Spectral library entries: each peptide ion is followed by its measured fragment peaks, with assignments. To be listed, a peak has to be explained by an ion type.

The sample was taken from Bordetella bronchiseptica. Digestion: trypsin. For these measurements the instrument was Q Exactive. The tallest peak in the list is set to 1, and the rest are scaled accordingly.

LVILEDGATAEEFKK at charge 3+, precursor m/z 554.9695
101.071	0.126 = GA-CO internal
102.055	0.182 = imm E
120.081	0.460 = imm F
129.066	0.078 = GA internal
129.102	0.447 = y1-H2O
130.086	0.089 = y1-NH3
147.113	0.192 = y1
173.093	0.095 = AT internal
185.165	1.000 = a2
199.181	0.386 = IL-CO internal
213.159	0.427 = b2
215.139	0.148 = LE-CO internal
227.175	0.086 = IL internal
243.132	0.105 = LE internal
275.207	0.075 = y2
422.276	0.113 = y3
680.357	0.117 = y5
852.445	0.114 = y7
1095.523	0.098 = y10
1224.572	0.128 = y11
ID confidence: very high

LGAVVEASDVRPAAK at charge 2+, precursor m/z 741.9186
112.088	0.102 = imm R-NH3
129.103	0.311 = y1-H2O
130.086	0.143 = y1-NH3
131.082	0.070 = AS-CO internal
143.118	0.153 = a2
147.113	0.158 = y1
159.076	0.066 = AS internal
171.113	0.676 = b2
171.148	0.128 = VV-CO internal
199.145	0.100 = VV internal
201.088	0.070 = EA internal
201.123	0.138 = y2-NH3
218.150	0.101 = y2
228.134	0.240 = GAV internal
242.150	1.000 = b3
313.224	0.575 = a4
327.203	0.134 = GAVV internal
341.219	0.394 = b4
386.243	0.092 = y4
641.411	0.462 = y6
756.438	0.105 = y7
843.464	0.241 = y8
914.507	0.377 = y9
1025.547	0.080 = y10-H2O
1043.546	0.636 = y10
1142.617	0.469 = y11
ID confidence: very high

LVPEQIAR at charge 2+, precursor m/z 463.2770
101.072	0.103 = imm Q
102.055	0.200 = imm E
157.109	0.084 = y1-H2O
158.092	0.150 = y1-NH3
175.119	0.779 = y1
185.165	0.808 = a2
213.159	0.121 = b2
246.156	0.102 = y2
355.161	0.258 = PEQ internal
357.201	0.243 = y6++
359.240	0.099 = y3
470.272	0.090 = y4-NH3
487.300	0.586 = y4
616.343	0.587 = y5
696.374	0.088 = y6-NH3
713.395	1.000 = y6
ID confidence: very high